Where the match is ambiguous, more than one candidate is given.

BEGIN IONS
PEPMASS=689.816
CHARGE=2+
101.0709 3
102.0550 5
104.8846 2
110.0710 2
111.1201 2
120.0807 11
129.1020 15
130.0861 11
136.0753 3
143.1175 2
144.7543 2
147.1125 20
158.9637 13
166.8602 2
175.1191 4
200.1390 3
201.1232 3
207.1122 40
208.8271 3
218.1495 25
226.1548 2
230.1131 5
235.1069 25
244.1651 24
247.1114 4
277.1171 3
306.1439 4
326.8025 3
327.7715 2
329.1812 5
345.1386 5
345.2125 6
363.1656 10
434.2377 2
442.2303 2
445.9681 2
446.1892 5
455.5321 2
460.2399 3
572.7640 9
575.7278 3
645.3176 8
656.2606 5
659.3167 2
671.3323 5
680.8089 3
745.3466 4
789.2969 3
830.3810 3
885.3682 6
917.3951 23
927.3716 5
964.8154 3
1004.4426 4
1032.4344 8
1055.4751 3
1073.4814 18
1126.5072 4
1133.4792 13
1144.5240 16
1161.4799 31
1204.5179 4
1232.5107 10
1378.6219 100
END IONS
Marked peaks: y1 +K = 147.1125, y2 +A = 218.1495, y9 = 917.3951, y11 +GV = 1073.4814, y12 +A = 1144.5240, y12^2 = 572.7640, b2 +SF = 235.1069, b3 +A = 306.1439, b4 +G = 363.1656, b7 +VGD[Cation:Na] = 656.2606, b10 +ASA = 885.3682, b11 +F = 1032.4344, b12 +E = 1161.4799, b13 +A = 1232.5107, y1-H2O = 129.1020, y1-NH3 = 130.0861, y2-H2O = 200.1390, y2-NH3 = 201.1232, y3-H2O = 329.1812, y11-H2O = 1055.4751, y12-H2O = 1126.5072, a2 = 207.1122, a11 = 1004.4426, a12 = 1133.4792, a13 = 1204.5179, precursor-H2O^2 = 680.8089, precursor = 1378.6219, internal ASA = 230.1131, internal FE = 277.1171, immonium E = 102.0550, immonium F = 120.0807
Best hit: SFAGVGDASAFEAK with a sodium ion in place of a proton (+21.982 Da); the site is not settled
Assignment confidence: 0.90
Other possibilities: none
Protein's organism: Nitrososphaera viennensis

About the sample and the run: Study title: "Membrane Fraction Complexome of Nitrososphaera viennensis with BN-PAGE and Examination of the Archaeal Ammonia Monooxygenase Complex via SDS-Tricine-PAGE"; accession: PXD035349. The sample was sourced from Nitrososphaera viennensis EN76. The study characterises the membrane protein complexes of the ammonia-oxidizing archaeon Nitrososphaera viennensis to determine the subunit composition of the ammonia monooxygenase (AMO) complex. Membrane proteins from bioreactor-grown cells were separated by blue native PAGE, and gel bands were analysed by proteomics. The main AMO band was further resolved by SDS-Tricine-PAGE, and an AmoC band was digested with trypsin, chymotrypsin or GluC to distinguish AmoC homologs. Conditions of this sample: strain: EN76; material: membrane fraction; medium: freshwater medium with ammonium chloride and pyruvate; setting: continuous bioreactor culture; extract: n-dodecyl-beta-D-maltoside solubilised membrane proteins, gel bands. Digestion: trypsin. Data acquired on Q Exactive HF. Processing: isotope clusters collapsed and converted to charge 1; other peaks left as measured.